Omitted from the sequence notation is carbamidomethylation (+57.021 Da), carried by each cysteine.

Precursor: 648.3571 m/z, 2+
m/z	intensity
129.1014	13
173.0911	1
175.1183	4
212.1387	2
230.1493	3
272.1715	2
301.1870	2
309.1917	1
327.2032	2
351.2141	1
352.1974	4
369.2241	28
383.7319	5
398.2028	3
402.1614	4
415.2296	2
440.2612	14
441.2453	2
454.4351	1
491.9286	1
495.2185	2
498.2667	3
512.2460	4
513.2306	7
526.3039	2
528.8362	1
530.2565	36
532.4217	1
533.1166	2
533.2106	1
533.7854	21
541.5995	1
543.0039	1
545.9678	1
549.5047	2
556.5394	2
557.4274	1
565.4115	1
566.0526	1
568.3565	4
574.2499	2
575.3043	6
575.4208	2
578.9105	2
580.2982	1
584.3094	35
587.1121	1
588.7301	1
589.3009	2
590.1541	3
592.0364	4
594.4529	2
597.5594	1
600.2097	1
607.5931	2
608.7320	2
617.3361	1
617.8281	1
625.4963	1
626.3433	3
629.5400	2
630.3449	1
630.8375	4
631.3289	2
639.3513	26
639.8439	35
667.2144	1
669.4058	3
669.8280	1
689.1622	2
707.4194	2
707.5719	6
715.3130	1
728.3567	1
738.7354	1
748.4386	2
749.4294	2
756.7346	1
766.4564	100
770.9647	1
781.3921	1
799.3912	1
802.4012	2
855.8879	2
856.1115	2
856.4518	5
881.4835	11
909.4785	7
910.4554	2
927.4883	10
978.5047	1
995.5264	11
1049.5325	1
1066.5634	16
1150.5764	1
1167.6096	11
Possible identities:
1. KTANDPTKAPPR (confidence 99%)
Molecular formula: C55H94N18O18 | Theoretical neutral mass: 1294.6993 Da | Precursor mass error: +0.2 ppm | Share of listed intensity explained: 81% | Backbone bonds with an ion: 11 of 11
Interpreted peaks: 175.12 y1, 272.17 y2, 369.22 y3, 440.26 y4, 568.36 y5, 669.41 y6, 766.46 y7, 383.73 y7^2, 881.48 y8, 441.25 y8^2, 995.53 y9, 498.27 y9^2, 1066.56 y10, 533.79 y10^2, 1167.61 y11, 584.31 y11^2, 230.15 b2, 301.19 b3, 415.23 b4, 530.26 b5, 728.36 b7, 856.45 b8, 927.49 b9, 351.21 y3-18, 352.20 y3-17, 748.44 y7-18, 749.43 y7-17, 978.50 y9-17, 1049.53 y10-17, 1150.58 y11-17, 575.30 y11-18^2, 212.14 b2-18, 398.20 b4-17, 512.25 b5-18, 513.23 b5-17, 909.48 b9-18, 910.46 b9-17, 639.35 precursor-18^2, 639.84 precursor-17^2, 173.09 TA internal, 309.19 PTK-18 internal, 327.20 PTK internal, 402.16 TAND internal

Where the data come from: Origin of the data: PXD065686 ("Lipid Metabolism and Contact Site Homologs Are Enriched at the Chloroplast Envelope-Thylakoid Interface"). The sample originates from Lathyrus oleraceus. The sample: material: chloroplast membrane fraction; extract: sucrose gradient membrane fraction, in-gel tryptic digest. Digestion: trypsin. Which instrument? Orbitrap Eclipse.